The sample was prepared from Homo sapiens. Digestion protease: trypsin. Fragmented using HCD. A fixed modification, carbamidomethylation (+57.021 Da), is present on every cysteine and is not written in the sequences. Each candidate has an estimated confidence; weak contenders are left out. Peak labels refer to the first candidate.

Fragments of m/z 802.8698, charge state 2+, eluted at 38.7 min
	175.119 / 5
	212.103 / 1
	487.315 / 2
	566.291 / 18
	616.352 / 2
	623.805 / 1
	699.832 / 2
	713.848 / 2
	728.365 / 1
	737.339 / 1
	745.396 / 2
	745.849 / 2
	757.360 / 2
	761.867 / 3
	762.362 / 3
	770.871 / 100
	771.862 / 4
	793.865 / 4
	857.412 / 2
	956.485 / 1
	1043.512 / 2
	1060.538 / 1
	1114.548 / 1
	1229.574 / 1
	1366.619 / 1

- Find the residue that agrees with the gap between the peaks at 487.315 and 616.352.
  For a gap of 129.037, the match is glutamate (E), with residue mass 129.043.

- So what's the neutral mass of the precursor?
  The expression (m/z − 1.00728) × 2 evaluates to 1603.725 Da.

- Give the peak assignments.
  y1 175.119 | b3 212.103 | y4 487.315 | y10^2 566.291 | y5 616.352 | y11^2 623.805 | y13-CH4SO^2 713.848 | y6-NH3 728.365 | y13-NH3^2 737.339 | y6 745.396 | y13^2 745.849 | precursor-CH4SO^2 770.871 | precursor-H2O^2 793.865 | y7-NH3 857.412 | y8-NH3 956.485 | y9-NH3 1043.512 | y9 1060.538 | y10-NH3 1114.548 | y11-NH3 1229.574 | b14-CH4SO 1366.619

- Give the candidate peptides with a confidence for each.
  GGPM(+15.99)DASVEEEGVRR
Reliability: probable
Alternative assignments: nothing close

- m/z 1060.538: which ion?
  The ion y9 gives the peak at m/z 1060.538; it corresponds to the last 9 residues (SVEEEGVRR), charge 1+.

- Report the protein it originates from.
  Cystatin-C (CST3, P01034), residues 37 to 51.